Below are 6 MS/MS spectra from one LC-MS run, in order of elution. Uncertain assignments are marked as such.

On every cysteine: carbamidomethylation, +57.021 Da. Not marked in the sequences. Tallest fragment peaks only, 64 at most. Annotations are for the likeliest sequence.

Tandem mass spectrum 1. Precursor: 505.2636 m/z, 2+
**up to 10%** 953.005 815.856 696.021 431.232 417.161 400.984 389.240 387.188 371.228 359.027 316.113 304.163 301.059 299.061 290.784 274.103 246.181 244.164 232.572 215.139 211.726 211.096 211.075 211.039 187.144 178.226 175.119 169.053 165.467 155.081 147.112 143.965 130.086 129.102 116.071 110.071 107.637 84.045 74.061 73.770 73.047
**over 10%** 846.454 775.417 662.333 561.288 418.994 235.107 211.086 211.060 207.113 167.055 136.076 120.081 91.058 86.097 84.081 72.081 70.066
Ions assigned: 147.112 y1, 246.181 y2, 389.240 y3, 561.288 y5, 662.333 y6, 775.417 y7, 846.454 y8, 235.107 b2, 129.102 y1-18, 130.086 y1-17, 371.228 y3-18, 431.232 b4-18, 207.113 a2, 187.144 int LT-28, 215.139 int LT, 274.103 int TGD, 316.113 int GDE(me), 387.188 int LTGD, 417.161 int TGDE(me), 72.081 immonium V, 74.061 immonium T, 84.081 immonium K-17, 86.097 immonium L/I, 136.076 immonium Y
Top candidate: YALTGDE(me)VK [fairly confident, 90%]
Calculated monoisotopic mass: 1008.5128 Da

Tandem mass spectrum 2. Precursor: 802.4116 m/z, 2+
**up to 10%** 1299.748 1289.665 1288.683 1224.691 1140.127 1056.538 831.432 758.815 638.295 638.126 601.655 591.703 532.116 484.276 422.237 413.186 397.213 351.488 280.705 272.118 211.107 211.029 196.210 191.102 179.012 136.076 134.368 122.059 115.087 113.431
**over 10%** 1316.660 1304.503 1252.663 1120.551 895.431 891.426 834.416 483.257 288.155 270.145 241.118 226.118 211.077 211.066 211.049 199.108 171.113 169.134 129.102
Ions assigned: 191.102 y2, 288.155 y3, 484.276 y5, 483.257 b5, 895.431 b9, 1120.551 b11, 1316.660 b13, 270.145 y3-18, 226.118 b3-17, 831.432 b9-64, 1252.663 b13-64, 413.186 int PPAM(ox), 422.237 int PQPV, 638.295 int PPAM(ox)PQ
Top candidate: GGKPE(me)PPAM(ox)PQPVPTA [doubtful, 35%]

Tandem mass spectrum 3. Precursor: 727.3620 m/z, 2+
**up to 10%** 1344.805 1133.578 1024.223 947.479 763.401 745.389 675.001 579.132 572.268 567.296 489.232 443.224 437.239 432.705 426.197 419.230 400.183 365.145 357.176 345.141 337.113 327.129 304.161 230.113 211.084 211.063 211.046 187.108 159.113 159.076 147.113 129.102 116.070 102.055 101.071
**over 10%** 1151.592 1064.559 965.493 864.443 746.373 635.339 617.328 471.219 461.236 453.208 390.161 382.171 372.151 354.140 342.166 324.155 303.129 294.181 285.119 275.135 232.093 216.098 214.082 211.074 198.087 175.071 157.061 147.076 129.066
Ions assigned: 147.113 y1, 294.181 y2, 437.239 y3, 635.339 y5, 763.401 y6, 864.443 y7, 965.493 y8, 1064.559 y9, 1151.592 y10, 175.071 b2, 232.093 b3, 303.129 b4, 390.161 b5, 489.232 b6, 129.102 y1-18, 419.230 y3-18, 617.328 y5-18, 745.389 y6-18, 746.373 y6-17, 947.479 y8-18, 1133.578 y10-18, 567.296 y10-18^2, 157.061 b2-18, 214.082 b3-18, 285.119 b4-18, 372.151 b5-18, 471.219 b6-18, 572.268 b7-18, 147.076 a2, 275.135 a4, 461.236 a6, 129.066 int GA, 159.076 int AS, 159.113 int SV-28, 187.108 int SV, 198.087 int SGA-18, 216.098 int SGA, 230.113 int TQ, 324.155 int PTE(me)-18, 342.166 int PTE(me), 101.071 immonium Q
Top candidate: SSGASVTTQPTE(me)FK [fairly confident, 90%]
Calculated monoisotopic mass: 1452.7096 Da

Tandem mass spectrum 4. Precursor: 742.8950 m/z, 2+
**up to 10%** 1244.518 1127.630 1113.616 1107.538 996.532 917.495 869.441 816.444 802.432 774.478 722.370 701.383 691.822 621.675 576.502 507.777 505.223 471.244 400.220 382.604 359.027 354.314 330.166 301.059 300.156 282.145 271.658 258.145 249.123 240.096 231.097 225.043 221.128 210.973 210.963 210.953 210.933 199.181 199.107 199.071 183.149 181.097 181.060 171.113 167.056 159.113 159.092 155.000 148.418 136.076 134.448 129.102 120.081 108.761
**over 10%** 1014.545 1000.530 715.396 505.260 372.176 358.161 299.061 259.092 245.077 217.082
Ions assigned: 505.260 y4, 715.396 y6, 816.444 y7, 917.495 y8, 1014.545 y9, 507.777 y9^2, 1127.630 y10, 245.077 b2, 358.161 b3, 471.244 b4, 129.102 y1-18, 258.145 y2-17, 400.220 y3-18, 996.532 y9-18, 217.082 a2, 330.166 a3, 171.113 int PT-28, 181.097 int PT-18, 199.107 int PT, 231.097 int SE(me), 282.145 int PTT-18, 300.156 int PTT
Top candidate: DEILPTTPISE(me)QK [fairly confident, 90%]
Calculated monoisotopic mass: 1483.7770 Da

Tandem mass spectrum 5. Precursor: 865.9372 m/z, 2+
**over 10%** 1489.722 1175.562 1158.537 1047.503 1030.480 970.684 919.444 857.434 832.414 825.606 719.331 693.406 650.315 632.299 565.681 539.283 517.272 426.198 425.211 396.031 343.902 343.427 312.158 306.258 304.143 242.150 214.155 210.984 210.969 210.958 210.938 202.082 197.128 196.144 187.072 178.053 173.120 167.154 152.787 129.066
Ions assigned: 517.272 y4, 632.299 y5, 719.331 y6, 832.414 y7, 919.444 y8, 1047.503 y9, 1175.562 y10, 1489.722 y13, 242.150 b2, 1030.480 y9-17, 1158.537 y10-17, 312.158 b3-17, 425.211 b4-18, 426.198 b4-17, 539.283 b5-17, 214.155 a2, 187.072 int DA, 202.082 int SN
Top candidate: QISNLQQSISDAE(me)QR [fairly confident, 85%]
Calculated monoisotopic mass: 1729.8595 Da

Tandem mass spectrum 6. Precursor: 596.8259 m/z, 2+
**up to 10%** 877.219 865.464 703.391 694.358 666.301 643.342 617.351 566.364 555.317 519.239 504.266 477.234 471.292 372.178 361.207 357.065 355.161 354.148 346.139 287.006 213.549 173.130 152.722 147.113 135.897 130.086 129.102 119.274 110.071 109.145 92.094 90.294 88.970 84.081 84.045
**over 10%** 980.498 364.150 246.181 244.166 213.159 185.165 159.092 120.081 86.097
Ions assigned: 147.113 y1, 246.181 y2, 361.207 y3, 504.266 y4, 617.351 y5, 865.464 y7, 980.498 y8, 213.159 b2, 129.102 y1-18, 130.086 y1-17, 185.165 a2, 346.139 int DTF-18, 364.150 int DTF, 372.178 int LE(me)D, 477.234 int DTFL, 84.081 immonium K-17, 86.097 immonium L/I, 120.081 immonium F
Top candidate: LVDTFLE(me)DVK [fairly confident, 85%]
Calculated monoisotopic mass: 1191.6387 Da

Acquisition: The origin of the sample is Homo sapiens. Digestion was done with trypsin. Recorded with HCD fragmentation (instrument: Q Exactive HF).